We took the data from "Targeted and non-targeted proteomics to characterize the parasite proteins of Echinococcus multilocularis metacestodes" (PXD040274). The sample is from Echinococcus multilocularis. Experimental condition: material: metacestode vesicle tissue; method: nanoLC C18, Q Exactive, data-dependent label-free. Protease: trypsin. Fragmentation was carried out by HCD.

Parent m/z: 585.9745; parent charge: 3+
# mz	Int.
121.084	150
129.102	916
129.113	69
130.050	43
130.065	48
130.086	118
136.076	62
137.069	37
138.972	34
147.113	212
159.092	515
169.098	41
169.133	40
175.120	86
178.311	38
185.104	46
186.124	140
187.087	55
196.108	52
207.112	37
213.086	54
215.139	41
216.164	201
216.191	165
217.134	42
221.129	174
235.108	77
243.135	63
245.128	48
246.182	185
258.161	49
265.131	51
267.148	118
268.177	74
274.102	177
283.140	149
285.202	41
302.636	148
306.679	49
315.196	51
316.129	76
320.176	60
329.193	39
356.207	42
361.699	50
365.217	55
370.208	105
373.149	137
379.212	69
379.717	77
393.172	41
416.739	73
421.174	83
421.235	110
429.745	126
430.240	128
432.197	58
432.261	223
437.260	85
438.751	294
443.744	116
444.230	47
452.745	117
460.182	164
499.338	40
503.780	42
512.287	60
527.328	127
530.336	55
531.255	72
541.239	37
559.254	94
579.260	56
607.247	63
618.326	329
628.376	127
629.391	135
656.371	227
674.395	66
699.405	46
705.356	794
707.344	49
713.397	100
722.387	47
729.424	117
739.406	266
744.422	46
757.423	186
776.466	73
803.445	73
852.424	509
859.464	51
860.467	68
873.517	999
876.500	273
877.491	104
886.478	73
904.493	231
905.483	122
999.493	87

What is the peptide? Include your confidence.
KRLEETFFSGEWVK - 99%

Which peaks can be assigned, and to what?
m/z 147.113: y1
m/z 246.182: y2
m/z 432.261: y3
m/z 618.326: y5
m/z 705.356: y6
m/z 852.424: y7
m/z 999.493: y8
m/z 285.202: b2
m/z 527.328: b4
m/z 656.371: b5
m/z 757.423: b6
m/z 379.212: b6^2
m/z 904.493: b7
m/z 452.745: b7^2
m/z 129.102: y1-18
m/z 130.086: y1-17
m/z 268.177: b2-17
m/z 320.176: b5-17^2
m/z 739.406: b6-18
m/z 370.208: b6-18^2
m/z 886.478: b7-18
m/z 443.744: b7-18^2
m/z 444.230: b7-17^2
m/z 499.338: a4
m/z 628.376: a5
m/z 729.424: a6
m/z 274.102: int. SGE
m/z 373.149: int. GEW
m/z 421.174: int. FSGE
m/z 460.182: int. SGEW
m/z 129.113: immonium R
m/z 159.092: immonium W

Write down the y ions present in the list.
y1, y2, y3, y5, y6, y7 and y8.

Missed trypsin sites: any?
Missed after K1 and R2; count 2.